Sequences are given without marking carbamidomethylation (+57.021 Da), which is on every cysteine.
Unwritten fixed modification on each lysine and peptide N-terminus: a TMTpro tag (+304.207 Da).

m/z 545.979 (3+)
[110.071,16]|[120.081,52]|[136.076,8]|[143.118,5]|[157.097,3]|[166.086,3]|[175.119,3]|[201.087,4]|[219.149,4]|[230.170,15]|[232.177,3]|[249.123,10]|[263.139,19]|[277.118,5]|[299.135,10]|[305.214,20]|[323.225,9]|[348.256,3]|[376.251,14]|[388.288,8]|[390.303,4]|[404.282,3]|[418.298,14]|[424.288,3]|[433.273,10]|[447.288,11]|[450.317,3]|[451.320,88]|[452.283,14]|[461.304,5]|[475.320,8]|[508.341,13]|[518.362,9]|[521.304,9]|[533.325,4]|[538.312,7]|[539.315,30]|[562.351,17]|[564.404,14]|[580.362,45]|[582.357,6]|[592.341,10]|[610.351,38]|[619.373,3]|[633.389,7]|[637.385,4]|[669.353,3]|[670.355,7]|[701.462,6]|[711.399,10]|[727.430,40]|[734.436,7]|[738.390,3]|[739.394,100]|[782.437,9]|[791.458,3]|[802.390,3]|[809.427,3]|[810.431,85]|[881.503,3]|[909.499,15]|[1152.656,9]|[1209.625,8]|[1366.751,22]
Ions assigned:
451.32	y1
580.36	y2
727.43	y3
452.28	b1
539.32	b2
610.35	b3
739.39	b4
810.43	b5
909.50	b6
562.35	y2-H2O
521.30	b2-H2O
592.34	b3-H2O
424.29	a1
582.36	a3
711.40	a4
782.44	a5
881.50	a6
201.09	int. AE
249.12	int. FE-CO
277.12	int. FE
120.08	imm. F
305.21	tag ion
Top hit: FSAEAVFEK
Assignment confidence: 0.99
Mods: only the fixed ones; Monoisotopic mass: 1634.9165 Da; Bonds covered: 8 of 8; Protein: Exopolyphosphatase PRUNE1 (Prune1, Q8BIW1); Organism: Mus musculus; Observed mass: 1634.915 Da; Order not shown by the fragments: none

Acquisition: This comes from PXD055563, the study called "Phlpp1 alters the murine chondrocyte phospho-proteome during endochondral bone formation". The origin of the sample is Mus musculus. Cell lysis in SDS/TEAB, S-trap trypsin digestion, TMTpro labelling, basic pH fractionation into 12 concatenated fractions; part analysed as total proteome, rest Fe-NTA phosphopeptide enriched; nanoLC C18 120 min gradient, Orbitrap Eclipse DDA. Conditions of this sample: material: chondrocytes; extract: total protein (unenriched); fraction: 09. Proteins were subjected to digestion with trypsin.